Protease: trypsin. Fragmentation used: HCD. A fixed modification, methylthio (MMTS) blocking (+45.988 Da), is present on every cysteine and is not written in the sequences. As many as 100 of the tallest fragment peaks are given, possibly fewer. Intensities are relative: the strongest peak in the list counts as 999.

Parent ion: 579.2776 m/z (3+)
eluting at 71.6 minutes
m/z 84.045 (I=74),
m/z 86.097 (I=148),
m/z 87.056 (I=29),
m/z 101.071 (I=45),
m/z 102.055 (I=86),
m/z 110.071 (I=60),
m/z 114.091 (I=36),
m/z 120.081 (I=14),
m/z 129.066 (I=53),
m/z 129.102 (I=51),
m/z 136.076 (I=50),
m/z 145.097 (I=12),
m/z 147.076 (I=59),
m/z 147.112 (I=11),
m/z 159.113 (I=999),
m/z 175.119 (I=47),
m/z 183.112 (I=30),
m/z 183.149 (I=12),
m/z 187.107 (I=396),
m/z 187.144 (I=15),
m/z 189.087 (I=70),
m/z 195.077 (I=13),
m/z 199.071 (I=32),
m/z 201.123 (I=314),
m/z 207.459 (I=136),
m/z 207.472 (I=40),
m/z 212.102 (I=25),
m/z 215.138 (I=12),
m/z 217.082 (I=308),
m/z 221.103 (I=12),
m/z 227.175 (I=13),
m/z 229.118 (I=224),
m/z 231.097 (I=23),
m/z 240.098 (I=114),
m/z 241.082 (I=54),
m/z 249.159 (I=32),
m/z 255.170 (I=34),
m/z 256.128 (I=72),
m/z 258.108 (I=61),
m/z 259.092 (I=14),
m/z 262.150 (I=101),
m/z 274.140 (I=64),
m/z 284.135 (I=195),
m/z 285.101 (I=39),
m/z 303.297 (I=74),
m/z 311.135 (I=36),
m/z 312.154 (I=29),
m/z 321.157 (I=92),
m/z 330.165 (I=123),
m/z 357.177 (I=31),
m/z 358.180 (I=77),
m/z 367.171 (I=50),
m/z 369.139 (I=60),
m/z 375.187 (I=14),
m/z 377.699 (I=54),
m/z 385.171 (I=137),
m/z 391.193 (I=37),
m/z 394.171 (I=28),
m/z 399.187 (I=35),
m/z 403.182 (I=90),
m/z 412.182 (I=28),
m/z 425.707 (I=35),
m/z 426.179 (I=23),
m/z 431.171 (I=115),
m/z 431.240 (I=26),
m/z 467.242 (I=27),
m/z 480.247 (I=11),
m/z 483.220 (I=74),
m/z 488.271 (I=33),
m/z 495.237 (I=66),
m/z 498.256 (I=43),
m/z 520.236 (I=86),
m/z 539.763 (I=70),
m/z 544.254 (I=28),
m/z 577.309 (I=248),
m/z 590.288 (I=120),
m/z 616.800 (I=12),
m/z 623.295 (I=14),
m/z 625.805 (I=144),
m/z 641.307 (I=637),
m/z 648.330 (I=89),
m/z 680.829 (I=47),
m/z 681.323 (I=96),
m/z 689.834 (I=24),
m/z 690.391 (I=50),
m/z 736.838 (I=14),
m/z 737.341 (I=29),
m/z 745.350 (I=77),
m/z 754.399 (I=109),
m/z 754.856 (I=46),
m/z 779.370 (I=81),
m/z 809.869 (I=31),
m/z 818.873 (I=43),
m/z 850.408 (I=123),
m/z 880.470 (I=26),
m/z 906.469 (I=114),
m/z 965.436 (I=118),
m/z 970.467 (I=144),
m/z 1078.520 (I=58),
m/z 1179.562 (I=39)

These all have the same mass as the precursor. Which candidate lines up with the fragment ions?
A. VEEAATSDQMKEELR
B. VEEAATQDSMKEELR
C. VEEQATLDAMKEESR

The answer is C, VEEQATLDAMKEESR. Series b and y, matched ions: 5 for A, 4 for B and 18 for C.

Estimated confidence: very high
Labelled peaks: {"imm(E-H2O)": 84.045, "imm(L/I)": 86.097, "imm(Q)": 101.071, "imm(E)": 102.055, "y1": 175.119, "a2": 201.123, "b2": 229.118, "y2": 262.150, "a3": 330.165, "y3": 391.193, "y7++": 425.707, "y8++": 483.220, "y4": 520.236, "y9++": 539.763, "y10++": 590.288, "y11-H2O++": 616.800, "y11++": 625.805, "y5": 648.330, "y12-H2O++": 680.829, "y12-NH3++": 681.323, "y12++": 689.834, "y13-H2O++": 745.350, "y6": 779.370, "y14-H2O++": 809.869, "y14++": 818.873, "y7": 850.408, "y8": 965.436, "y9": 1078.520, "y10": 1179.562}